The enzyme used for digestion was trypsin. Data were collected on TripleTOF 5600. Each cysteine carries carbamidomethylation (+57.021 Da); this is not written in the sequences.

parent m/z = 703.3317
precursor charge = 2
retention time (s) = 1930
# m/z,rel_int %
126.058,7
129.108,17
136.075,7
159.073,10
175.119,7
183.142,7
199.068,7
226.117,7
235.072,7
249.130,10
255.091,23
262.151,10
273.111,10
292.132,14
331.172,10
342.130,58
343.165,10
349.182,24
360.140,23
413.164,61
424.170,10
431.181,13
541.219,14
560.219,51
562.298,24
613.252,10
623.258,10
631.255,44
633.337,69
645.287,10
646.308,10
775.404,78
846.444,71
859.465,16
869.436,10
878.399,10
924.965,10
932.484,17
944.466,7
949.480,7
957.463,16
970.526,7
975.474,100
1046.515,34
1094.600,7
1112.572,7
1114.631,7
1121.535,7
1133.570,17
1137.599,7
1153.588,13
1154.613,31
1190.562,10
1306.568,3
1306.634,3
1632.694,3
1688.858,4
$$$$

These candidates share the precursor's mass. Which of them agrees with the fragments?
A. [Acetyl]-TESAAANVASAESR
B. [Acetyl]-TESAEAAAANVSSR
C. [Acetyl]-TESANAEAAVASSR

B, sequence [Acetyl]-TESAEAAAANVSSR. b and y ions with a match: 8 for A, 15 for B and 9 for C.

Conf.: 0.99
Identified fragments:
175.12: y1
262.15: y2
273.11: b2
331.17: y3-H2O
342.13: b3-H2O
349.18: y3
360.14: b3
413.16: b4-H2O
431.18: b4
560.22: b5
562.30: y5
613.25: b6-H2O
631.26: b6
633.34: y6
775.40: y8
846.44: y9
957.46: y10-H2O
975.47: y10
1046.52: y11
1133.57: y12